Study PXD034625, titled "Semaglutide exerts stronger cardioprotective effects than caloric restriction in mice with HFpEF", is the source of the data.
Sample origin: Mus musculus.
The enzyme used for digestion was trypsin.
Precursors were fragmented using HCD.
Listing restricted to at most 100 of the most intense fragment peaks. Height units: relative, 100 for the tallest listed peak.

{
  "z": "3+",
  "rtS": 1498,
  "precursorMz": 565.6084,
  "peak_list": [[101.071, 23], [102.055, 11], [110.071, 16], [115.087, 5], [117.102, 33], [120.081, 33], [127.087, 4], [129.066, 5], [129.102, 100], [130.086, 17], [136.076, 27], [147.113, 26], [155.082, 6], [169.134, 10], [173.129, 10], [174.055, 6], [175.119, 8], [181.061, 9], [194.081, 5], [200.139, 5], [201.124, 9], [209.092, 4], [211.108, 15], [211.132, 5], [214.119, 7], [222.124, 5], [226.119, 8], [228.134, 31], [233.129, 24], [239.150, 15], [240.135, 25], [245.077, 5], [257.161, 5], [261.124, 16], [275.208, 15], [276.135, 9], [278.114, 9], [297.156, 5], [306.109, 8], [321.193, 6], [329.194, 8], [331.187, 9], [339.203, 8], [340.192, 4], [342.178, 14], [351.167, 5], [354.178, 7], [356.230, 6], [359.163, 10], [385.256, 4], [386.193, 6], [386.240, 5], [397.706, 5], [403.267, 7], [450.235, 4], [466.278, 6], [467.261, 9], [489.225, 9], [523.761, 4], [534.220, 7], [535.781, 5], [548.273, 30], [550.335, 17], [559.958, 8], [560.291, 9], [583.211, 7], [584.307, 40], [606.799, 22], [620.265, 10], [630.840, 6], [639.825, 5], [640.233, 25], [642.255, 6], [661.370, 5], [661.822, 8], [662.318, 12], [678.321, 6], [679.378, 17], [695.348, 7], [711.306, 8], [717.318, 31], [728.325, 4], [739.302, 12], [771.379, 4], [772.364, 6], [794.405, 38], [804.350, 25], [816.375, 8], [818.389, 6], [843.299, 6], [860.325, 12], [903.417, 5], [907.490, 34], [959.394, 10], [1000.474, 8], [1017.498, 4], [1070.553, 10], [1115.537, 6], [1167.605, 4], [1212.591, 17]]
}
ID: (cam)-VGQPGAAGPVSPMC(cam)PGR (leaning)
Precursor neutral mass: 1693.803 Da
Fragment ions: 101.071 Q immonium, 129.102 a1, 175.119 y1, 214.119 b2, 226.119 internal-PGA, 297.156 internal-PGAA, 329.194 y3, 342.178 b3, 354.178 internal-QPGA, 359.163 y6++, 489.225 y4, 620.265 y5, 678.321 b8-NH3, 695.348 b8, 717.318 y6, 804.350 y7, 903.417 y8, 1000.474 y9